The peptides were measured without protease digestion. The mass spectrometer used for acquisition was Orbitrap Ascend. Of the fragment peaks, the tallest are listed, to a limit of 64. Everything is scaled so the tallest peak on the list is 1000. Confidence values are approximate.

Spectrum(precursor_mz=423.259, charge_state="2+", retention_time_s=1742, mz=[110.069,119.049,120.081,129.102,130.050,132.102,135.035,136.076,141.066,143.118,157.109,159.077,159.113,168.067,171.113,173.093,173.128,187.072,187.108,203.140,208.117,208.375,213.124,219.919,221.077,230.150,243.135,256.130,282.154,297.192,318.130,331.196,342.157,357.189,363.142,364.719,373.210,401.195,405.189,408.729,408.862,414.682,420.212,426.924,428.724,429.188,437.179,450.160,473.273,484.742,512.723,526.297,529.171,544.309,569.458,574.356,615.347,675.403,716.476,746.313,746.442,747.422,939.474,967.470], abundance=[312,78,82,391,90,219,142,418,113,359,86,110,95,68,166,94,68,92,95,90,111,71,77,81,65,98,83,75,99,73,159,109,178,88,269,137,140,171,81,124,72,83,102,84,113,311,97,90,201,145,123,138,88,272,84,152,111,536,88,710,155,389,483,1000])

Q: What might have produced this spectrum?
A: VATTKAAAL (confident, 99%)

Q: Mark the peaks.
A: y1 (132.102), a2 (143.118), b2 (171.113), y2 (203.140), y8-H2O^2 (364.719), b4 (373.210), y6 (574.356), y7 (675.403), y8 (746.442)

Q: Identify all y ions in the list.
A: y1, y2, y6, y7 and y8.

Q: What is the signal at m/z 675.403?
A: The ion y7 accounts for m/z 675.403: the last 7 residues (TTKAAAL), charge 1+.